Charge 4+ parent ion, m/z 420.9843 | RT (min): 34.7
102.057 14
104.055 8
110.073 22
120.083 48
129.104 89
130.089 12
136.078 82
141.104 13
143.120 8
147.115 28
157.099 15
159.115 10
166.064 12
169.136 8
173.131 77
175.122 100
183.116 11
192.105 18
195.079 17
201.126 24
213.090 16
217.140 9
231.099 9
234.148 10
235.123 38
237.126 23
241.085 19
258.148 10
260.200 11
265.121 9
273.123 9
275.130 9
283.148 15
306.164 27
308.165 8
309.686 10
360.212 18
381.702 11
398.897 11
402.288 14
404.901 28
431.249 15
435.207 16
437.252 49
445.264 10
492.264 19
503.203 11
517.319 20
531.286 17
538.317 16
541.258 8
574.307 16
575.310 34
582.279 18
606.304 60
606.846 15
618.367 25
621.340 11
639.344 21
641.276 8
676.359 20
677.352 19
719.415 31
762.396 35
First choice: EEIPHSVAVTTDKVR [99%]
PTMs: none | Error: +14.2 ppm | Backbone bonds with an ion: 9 of 14 | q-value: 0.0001 | Species: Brochothrix thermosphacta | Precursor neutral mass: 1679.908 Da
Fragment annotation:
102.057 14 a1
104.055 8 ?
110.073 22 imm H
120.083 48 ?
129.104 89 ?
130.089 12 ?
136.078 82 ?
141.104 13 ?
143.120 8 ?
147.115 28 ?
157.099 15 ?
159.115 10 ?
166.064 12 ?
169.136 8 ?
173.131 77 ?
175.122 100 y1
183.116 11 ?
192.105 18 ?
195.079 17 ?
201.126 24 ?
213.090 16 ?
217.140 9 ?
231.099 9 a2
234.148 10 ?
235.123 38 ?
237.126 23 ?
241.085 19 b2-18
258.148 10 internal SVA
260.200 11 ?
265.121 9 ?
273.123 9 ?
275.130 9 ?
283.148 15 ?
306.164 27 ?
308.165 8 ?
309.686 10 y5(2+)
360.212 18 y6(2+)
381.702 11 ?
398.897 11 ?
402.288 14 y3
404.901 28 y11(3+)
431.249 15 ?
435.207 16 ?
437.252 49 y12(3+)
445.264 10 y8(2+)
492.264 19 internal PHSVA
503.203 11 ?
517.319 20 y4
531.286 17 ?
538.317 16 y10(2+)
541.258 8 ?
574.307 16 ?
575.310 34 ?
582.279 18 ?
606.304 60 ?
606.846 15 y11(2+)
618.367 25 y5
621.340 11 ?
639.344 21 ?
641.276 8 ?
676.359 20 ?
677.352 19 ?
719.415 31 y6
762.396 35 ?

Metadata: Experimental condition: material: bacterial cells; medium: meat simulation medium; time: exponential growth phase. For digestion, trypsin was used. The instrument was Q Exactive HF-X, and the fragmentation method was HCD.